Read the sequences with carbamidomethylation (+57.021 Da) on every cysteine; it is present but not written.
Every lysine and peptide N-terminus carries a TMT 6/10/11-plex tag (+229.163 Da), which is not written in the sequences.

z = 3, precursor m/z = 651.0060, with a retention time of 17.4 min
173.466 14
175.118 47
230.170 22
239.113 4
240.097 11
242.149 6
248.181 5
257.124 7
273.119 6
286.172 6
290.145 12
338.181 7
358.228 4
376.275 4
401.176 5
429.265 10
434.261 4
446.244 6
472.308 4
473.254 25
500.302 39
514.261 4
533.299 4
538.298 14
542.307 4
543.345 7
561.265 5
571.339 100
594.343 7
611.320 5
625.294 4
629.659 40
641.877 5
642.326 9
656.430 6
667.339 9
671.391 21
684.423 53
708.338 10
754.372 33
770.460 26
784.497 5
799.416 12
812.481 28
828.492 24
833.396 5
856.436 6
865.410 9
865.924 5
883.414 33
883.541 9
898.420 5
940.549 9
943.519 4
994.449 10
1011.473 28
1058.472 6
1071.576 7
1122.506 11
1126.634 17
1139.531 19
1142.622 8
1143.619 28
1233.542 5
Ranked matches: {"AQAALQQQESESLYR": "near certain"}
Modifications: only the fixed ones; Chemical formula: C80[13C]4H136N23[15N]O29; Matched intensity: 56%; Bond coverage: 12 of 14; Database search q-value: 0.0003; Source protein: Putative cell fusion protein (CTHT_0014600, G0S1S1); Protein positions: 1182-1196; Organism: Chaetomium thermophilum; Precursor neutral mass: 1949.996 Da
Assigned peaks: y1 = 175.118, y2 = 338.181, y4 = 538.298, y5 = 667.339, y6 = 754.372, y7 = 883.414, y8 = 1011.473, y9 = 1139.531, b2 = 429.265, b3 = 500.302, b4 = 571.339, b5 = 684.423, b6 = 812.481, y7-H2O = 865.410, y8-NH3 = 994.449, y9-NH3 = 1122.506, y9-H2O(2+) = 561.265, y10-H2O(2+) = 625.294, a3 = 472.308, a4 = 543.345, a5 = 656.430, int(LQ) = 242.149, int(QQ) = 257.124, intact tag = 230.170

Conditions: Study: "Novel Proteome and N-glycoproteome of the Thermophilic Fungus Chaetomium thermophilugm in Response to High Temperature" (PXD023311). Source species: Thermochaetoides thermophila. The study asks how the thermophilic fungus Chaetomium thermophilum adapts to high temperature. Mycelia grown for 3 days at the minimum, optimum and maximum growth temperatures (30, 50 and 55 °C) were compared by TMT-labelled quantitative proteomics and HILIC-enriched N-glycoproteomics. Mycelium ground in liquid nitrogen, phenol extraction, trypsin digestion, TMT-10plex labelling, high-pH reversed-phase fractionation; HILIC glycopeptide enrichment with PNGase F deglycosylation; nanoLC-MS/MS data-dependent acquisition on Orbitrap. Experimental condition: strain: CGMCC 3.17990; material: mycelium; medium: CCM medium; time: 3 days growth; temperature: 30, 50 and 55 °C mixed in one TMT set; fraction: 11. Digestion: trypsin. Instrument: Q Exactive Plus; fragmentation: HCD.